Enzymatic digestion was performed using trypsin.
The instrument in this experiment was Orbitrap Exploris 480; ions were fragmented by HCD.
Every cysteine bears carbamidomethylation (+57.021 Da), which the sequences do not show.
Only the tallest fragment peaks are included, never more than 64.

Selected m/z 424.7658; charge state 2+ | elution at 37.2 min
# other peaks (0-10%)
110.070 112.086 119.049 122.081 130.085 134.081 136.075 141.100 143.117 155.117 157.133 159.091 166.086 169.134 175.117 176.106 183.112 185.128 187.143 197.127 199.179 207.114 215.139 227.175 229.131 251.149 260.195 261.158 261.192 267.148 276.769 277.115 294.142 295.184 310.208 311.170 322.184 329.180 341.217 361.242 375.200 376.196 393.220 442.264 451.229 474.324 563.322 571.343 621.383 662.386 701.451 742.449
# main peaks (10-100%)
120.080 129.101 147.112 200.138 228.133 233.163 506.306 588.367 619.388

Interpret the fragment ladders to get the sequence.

Converting the precursor at m/z 424.7658 (2+) to neutral mass gives 847.517 Da.

We read the y series from the C-terminus, starting from water plus a proton (19.018):
y1 147.112: +128.094 = K
y2 260.195: +113.083 = L/I
y3 361.242: +101.047 = T
y4 474.324: +113.082 = L/I
y5 588.367: +114.043 = N
y6 701.451: +113.084 = L/I
From the end of the y ladder to the whole peptide (MH+): 147.07 = F

For the b series, read from the N-terminus and start from a proton (1.007):
b2 261.158: +260.151 = a gap that fits F + L/I (order open)
b3 375.200: +114.042 = N

Calculated mass 847.517 Da; matched peptide FLNLTLK. Telling L from I takes more than these masses.

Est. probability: 0.99
Ions assigned: 120.080 Imm-F | 129.101 y(1)-H2O | 130.085 y(1)-NH3 | 147.112 y(1) | 187.143 int LT-CO | 197.127 int LT-H2O | 200.138 int LN-CO | 215.139 int LT | 228.133 int LN | 233.163 a(2) | 260.195 y(2) | 261.158 b(2) | 311.170 int NLT-H2O | 329.180 int NLT | 341.217 int LNL | 361.242 y(3) | 375.200 b(3) | 442.264 int LNLT | 474.324 y(4) | 571.343 y(5)-NH3 | 588.367 y(5) | 701.451 y(6)